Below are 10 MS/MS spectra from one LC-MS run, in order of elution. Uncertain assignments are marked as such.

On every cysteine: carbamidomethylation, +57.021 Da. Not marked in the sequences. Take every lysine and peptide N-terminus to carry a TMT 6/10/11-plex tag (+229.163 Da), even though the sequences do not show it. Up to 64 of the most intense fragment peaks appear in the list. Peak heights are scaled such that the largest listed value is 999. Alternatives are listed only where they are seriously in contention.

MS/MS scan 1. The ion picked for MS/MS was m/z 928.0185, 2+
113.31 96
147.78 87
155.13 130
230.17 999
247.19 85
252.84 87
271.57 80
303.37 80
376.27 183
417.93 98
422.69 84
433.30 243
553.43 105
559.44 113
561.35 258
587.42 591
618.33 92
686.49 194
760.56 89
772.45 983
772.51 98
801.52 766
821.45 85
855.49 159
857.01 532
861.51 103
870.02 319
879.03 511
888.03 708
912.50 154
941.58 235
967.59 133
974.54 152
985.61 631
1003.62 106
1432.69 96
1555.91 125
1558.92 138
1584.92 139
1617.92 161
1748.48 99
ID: KVDTT(ph)PNQGK, very high, 98%
Theoretical neutral mass: 1854.0221 Da
Backbone bonds with an ion: 7 of 9
Source protein: Ribosome-binding protein 1 (RRBP1, Q9P2E9)
Taxon: Homo sapiens
Residues whose order the peaks leave open: T4-T5, P6-N7
Identified fragments:
376.27	y1
433.30	y2
561.35	y3
772.45	y5
587.42	b1
686.49	b2
801.52	b3
855.49	y6-H3PO4
985.61	b5-H3PO4
559.44	a1
879.03	p-H3PO4^2
230.17	cleaved tag

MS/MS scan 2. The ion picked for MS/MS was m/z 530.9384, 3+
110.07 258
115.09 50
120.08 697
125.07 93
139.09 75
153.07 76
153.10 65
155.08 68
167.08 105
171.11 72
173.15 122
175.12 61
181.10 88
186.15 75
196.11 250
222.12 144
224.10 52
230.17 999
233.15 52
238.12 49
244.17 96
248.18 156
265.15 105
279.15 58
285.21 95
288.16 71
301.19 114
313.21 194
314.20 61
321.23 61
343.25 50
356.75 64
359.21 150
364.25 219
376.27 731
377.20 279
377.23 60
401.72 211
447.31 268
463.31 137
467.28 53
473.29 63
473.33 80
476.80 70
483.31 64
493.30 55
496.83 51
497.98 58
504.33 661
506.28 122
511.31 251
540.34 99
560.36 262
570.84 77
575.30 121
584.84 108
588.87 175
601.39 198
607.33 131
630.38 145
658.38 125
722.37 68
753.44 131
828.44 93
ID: M(ox)PTFST(ph)PGAK, moderate, 70%; else M(ox)PTFS(ph)TPGAK, very low, 25%
These differ only in where the modification sits.
Source protein: Neuroblast differentiation-associated protein AHNAK (AHNAK, Q09666)
Taxon: Homo sapiens
Identified fragments for the first candidate:
376.27	y1
447.31	y2
504.33	y3
601.39	y4
301.19	y4^2
377.20	b1
575.30	b3
722.37	b4
511.31	b3-CH4SO
658.38	b4-CH4SO
120.08	Imm-F
230.17	cleaved tag

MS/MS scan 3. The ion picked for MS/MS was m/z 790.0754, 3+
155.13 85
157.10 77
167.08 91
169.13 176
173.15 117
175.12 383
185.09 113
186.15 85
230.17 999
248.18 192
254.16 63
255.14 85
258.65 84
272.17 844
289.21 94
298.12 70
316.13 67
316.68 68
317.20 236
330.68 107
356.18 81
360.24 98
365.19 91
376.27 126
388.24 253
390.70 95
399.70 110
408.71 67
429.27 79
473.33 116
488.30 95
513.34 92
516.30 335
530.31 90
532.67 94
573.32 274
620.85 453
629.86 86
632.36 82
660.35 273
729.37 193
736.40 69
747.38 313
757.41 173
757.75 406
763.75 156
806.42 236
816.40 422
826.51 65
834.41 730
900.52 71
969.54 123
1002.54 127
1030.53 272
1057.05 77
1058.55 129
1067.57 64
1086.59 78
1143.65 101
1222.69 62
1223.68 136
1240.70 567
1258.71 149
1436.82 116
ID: SAQGSSSPVPSMVQKS(ph)PR, very high, 98%
Theoretical neutral mass: 2367.2023 Da
Backbone bonds with an ion: 10 of 17
Source protein: Nuclear pore complex protein Nup214 (NUP214, P35658)
Taxon: Homo sapiens
Residues whose order the peaks leave open: P8-V9, P10-S16
Identified fragments:
175.12	y1
272.17	y2
317.20	b1
388.24	b2
516.30	b3
573.32	b4
660.35	b5
747.38	b6
834.41	b7
1030.53	b9
254.16	y2-H2O
255.14	y2-NH3
826.51	y5-H3PO4
1143.65	y8-H3PO4
1240.70	y9-H3PO4
620.85	y9-H3PO4^2
1436.82	y11-H3PO4
729.37	b6-H2O
816.40	b7-H2O
289.21	a1
360.24	a2
488.30	a3
632.36	a5
806.42	a7
1002.54	a9
757.41	p-H3PO4^3
157.10	int. SP-CO
167.08	int. SP-H2O
185.09	int. SP
298.12	int. PSM-H2O
316.13	int. PSM
900.52	int. PSMVQK
230.17	cleaved tag
757.75	p-H3PO4^3 iso1

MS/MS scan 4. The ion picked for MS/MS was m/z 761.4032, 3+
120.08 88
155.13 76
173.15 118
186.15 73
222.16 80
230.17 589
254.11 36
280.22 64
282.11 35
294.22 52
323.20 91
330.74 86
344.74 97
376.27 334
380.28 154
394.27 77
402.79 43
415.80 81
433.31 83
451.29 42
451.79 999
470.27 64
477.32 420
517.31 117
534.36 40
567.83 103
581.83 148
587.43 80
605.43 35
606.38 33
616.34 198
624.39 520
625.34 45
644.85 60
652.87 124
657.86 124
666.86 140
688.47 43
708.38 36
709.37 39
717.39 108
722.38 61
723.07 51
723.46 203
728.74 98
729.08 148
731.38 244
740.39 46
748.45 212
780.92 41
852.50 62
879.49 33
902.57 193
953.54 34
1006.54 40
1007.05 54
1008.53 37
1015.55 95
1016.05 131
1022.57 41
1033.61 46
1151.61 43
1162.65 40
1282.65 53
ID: KTVDMES(ph)TEVFTK, high, 85%; else KTVDMEST(ph)EVFTK, very low, 10%
These differ only in where the modification sits.
Theoretical neutral mass: 2281.1885 Da
Backbone bonds with an ion: 12 of 12
Source protein: Alpha-S2-casein (CSN1S2, P02663)
Taxon: Bos taurus
Residues whose order the peaks leave open: none
Identified fragments for the first candidate:
376.27	y1
477.32	y2
624.39	y3
723.46	y4
852.50	y5
953.54	y6
587.43	b1
294.22	b1^2
688.47	b2
344.74	b2^2
394.27	b3^2
902.57	b4
451.79	b4^2
1033.61	b5
517.31	b5^2
1162.65	b6
581.83	b6^2
606.38	y3-H2O
1022.57	y7-H3PO4
1151.61	y8-H3PO4
1282.65	y9-H3PO4
616.34	b7-H3PO4^2
666.86	b8-H3PO4^2
731.38	b9-H3PO4^2
780.92	b10-H3PO4^2
728.74	p-H3PO4^3
120.08	Imm-F
230.17	cleaved tag
729.08	p-H3PO4^3 iso1

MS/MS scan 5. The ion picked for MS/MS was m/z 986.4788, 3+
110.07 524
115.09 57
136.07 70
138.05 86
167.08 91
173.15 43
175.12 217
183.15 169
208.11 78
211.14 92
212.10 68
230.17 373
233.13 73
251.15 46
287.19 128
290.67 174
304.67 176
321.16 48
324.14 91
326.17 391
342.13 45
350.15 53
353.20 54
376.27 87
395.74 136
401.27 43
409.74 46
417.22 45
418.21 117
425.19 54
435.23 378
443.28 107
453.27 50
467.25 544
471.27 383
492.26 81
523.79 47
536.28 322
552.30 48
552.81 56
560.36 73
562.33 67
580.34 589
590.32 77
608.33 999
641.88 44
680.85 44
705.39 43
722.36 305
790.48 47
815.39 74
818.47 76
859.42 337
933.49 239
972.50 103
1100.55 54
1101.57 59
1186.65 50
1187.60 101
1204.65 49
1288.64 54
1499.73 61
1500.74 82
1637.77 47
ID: GPSHPLDLGTSS(ph)PNTSQIHWTPYR, moderate, 70%; else GPSHPLDLGTS(ph)SPNTSQIHWTPYR, very low, 25%
These differ only in where the modification sits.
Source protein: Vinexin (SORBS3, O60504)
Taxon: Homo sapiens
Identified fragments for the first candidate:
175.12	y1
435.23	y3
536.28	y4
722.36	y5
859.42	y6
972.50	y7
1100.55	y8
1288.64	y10
1499.73	y12
287.19	b1
471.27	b3
608.33	b4
304.67	b4^2
705.39	b5
353.20	b5^2
818.47	b6
409.74	b6^2
933.49	b7
467.25	b7^2
523.79	b8^2
552.30	b9^2
1204.65	b10
321.16	y2-NH3
417.22	y3-H2O
418.21	y3-NH3
453.27	b3-H2O
590.32	b4-H2O
680.85	b12-H3PO4^2
443.28	a3
580.34	a4
790.48	a6
183.15	int. PL-CO
211.14	int. PL
212.10	int. PN
251.15	int. IH
324.14	int. HW
326.17	int. PLD
425.19	int. HWT
110.07	Imm-H
136.07	Imm-Y
230.17	cleaved tag
552.81	b9^2 iso1
1500.74	y12 iso1

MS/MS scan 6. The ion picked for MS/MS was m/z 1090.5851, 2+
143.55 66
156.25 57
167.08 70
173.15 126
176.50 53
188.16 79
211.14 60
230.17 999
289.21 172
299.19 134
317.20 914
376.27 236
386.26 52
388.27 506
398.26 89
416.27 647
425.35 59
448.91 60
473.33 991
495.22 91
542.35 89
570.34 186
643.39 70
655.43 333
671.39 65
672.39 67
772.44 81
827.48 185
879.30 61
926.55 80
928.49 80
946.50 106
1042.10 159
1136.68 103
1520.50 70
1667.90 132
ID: SVPGTTSSPLVGDIS(ph)PK, very high, 99%
Theoretical neutral mass: 2179.1543 Da
Backbone bonds with an ion: 8 of 16
Source protein: Sex comb on midleg-like protein 2 (SCML2, Q9UQR0)
Taxon: Homo sapiens
Residues whose order the peaks leave open: P3-G4, P9-S15
Identified fragments:
376.27	y1
473.33	y2
317.20	b1
416.27	b2
570.34	b4
671.39	b5
772.44	b6
946.50	b8
542.35	y3-H3PO4
655.43	y4-H3PO4
827.48	y6-H3PO4
926.55	y7-H3PO4
1136.68	y9-H3PO4
398.26	b2-H2O
928.49	b8-H2O
289.21	a1
388.27	a2
643.39	a5
211.14	int. PL
230.17	cleaved tag

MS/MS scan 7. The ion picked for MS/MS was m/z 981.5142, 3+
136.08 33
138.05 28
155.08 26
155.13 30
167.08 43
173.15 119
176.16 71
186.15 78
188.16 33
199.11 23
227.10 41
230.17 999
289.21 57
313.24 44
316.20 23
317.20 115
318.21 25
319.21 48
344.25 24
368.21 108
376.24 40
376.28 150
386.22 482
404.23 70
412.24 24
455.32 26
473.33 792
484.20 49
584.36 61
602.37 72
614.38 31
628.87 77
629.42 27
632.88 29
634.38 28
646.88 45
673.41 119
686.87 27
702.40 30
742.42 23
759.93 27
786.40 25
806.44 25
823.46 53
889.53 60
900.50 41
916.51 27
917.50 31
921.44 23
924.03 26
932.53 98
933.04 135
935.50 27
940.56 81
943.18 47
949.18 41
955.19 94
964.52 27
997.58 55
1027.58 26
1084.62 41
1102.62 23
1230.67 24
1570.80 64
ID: SS(ph)PYGTLKPEEMSGPGLAEPK, low, 60%; else SSPYGT(ph)LKPEEMSGPGLAEPK, very low, 20%; else SSPY(ph)GTLKPEEMSGPGLAEPK, very low, 10%
These differ only in where the modification sits.
Source protein: Protein PRRC2B (PRRC2B, Q5JSZ5)
Taxon: Homo sapiens
Identified fragments for the first candidate:
376.28	y1
473.33	y2
602.37	y3
673.41	y4
940.56	y7
997.58	y8
1084.62	y9
1570.80	y13
964.52	y14^2
317.20	b1
484.20	b2
686.87	b8^2
455.32	y2-H2O
584.36	y3-H2O
386.22	b2-H3PO4
917.50	b7-H3PO4
921.44	b12-NH3^2
289.21	a1
155.08	int. GP
199.11	int. PE-CO
227.10	int. PE
629.42	int. GTLK
889.53	int. PYGTLK
136.08	Imm-Y
230.17	cleaved tag

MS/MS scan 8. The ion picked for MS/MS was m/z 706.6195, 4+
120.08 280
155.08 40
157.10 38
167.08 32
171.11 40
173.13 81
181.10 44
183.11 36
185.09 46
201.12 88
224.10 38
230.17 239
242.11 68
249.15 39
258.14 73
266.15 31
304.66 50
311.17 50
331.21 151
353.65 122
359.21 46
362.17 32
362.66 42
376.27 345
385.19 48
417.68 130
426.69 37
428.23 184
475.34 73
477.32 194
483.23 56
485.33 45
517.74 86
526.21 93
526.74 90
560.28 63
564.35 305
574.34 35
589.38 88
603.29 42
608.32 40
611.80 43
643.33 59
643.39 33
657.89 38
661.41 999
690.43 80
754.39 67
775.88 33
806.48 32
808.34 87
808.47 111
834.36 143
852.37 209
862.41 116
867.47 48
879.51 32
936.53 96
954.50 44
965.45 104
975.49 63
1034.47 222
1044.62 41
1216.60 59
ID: GDGGSTTGLSAT(ph)PPASLPGSLTNVK, moderate, 65%; else GDGGSTTGLS(ph)ATPPASLPGSLTNVK, very low, 15%; else GDGGSTTGLSATPPAS(ph)LPGSLTNVK, very low, 10%
These differ only in where the modification sits.
Source protein: Serine/threonine-protein kinase B-raf (BRAF, P15056)
Taxon: Homo sapiens
Identified fragments for the first candidate:
376.27	y1
475.34	y2
589.38	y3
690.43	y4
1044.62	y8
603.29	b5
862.41	b8
975.49	b9
1216.60	b12-H3PO4
230.17	cleaved tag

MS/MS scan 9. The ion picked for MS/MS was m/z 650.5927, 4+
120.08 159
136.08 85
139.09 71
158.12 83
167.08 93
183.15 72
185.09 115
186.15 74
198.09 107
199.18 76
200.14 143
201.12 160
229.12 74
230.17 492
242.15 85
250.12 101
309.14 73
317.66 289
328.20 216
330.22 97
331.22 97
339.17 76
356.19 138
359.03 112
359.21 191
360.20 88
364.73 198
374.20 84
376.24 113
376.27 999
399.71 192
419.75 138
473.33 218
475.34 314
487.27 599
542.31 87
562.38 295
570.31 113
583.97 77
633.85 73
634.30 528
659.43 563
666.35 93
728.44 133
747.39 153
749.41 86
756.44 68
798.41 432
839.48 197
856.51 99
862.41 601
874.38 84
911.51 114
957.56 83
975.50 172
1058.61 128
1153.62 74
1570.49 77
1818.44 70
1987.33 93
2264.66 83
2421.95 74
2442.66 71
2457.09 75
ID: EQM(ox)IDLQNLLTTQS(ph)PSVK, very high, 99%
Theoretical neutral mass: 2598.3382 Da
Backbone bonds with an ion: 10 of 17
Source protein: U3 small nucleolar RNA-associated protein 14 homolog A (UTP14A, Q9BVJ6)
Taxon: Homo sapiens
Residues whose order the peaks leave open: Q7-S14
Identified fragments:
376.27	y1
475.34	y2
562.38	y3
659.43	y4
330.22	y4^2
359.21	b1
487.27	b2
634.30	b3
747.39	b4
862.41	b5
975.50	b6
728.44	y5-H3PO4
364.73	y5-H3PO4^2
856.51	y6-H3PO4
957.56	y7-H3PO4
1058.61	y8-H3PO4
570.31	b3-CH4SO
798.41	b5-CH4SO
331.22	a1
167.08	int. PS-H2O
185.09	int. PS
201.12	int. ID-CO
229.12	int. ID
242.15	int. LQ
356.19	int. LQN
230.17	cleaved tag

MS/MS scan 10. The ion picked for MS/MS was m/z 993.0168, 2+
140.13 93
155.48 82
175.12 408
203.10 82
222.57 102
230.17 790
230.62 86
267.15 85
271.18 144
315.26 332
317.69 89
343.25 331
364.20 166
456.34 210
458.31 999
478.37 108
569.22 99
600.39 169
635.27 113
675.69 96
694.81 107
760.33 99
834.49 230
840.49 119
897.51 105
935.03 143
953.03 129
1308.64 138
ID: LLGSSFSS(ph)GPVADGIIR, moderate, 70%; else LLGSSFS(ph)SGPVADGIIR, very low, 25%
These differ only in where the modification sits.
Source protein: Protein sprouty homolog 2 (SPRY2, O43597)
Taxon: Homo sapiens
Identified fragments for the first candidate:
175.12	y1
458.31	y4
840.49	y8
897.51	y9
343.25	b1
456.34	b2
600.39	b4
834.49	b6
271.18	y2-NH3
315.26	a1
230.17	cleaved tag

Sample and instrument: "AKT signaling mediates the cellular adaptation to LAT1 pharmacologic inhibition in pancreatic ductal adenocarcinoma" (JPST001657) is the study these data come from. Biological source: Homo sapiens. Protein digestion was performed with trypsin. Instrument = Q Exactive.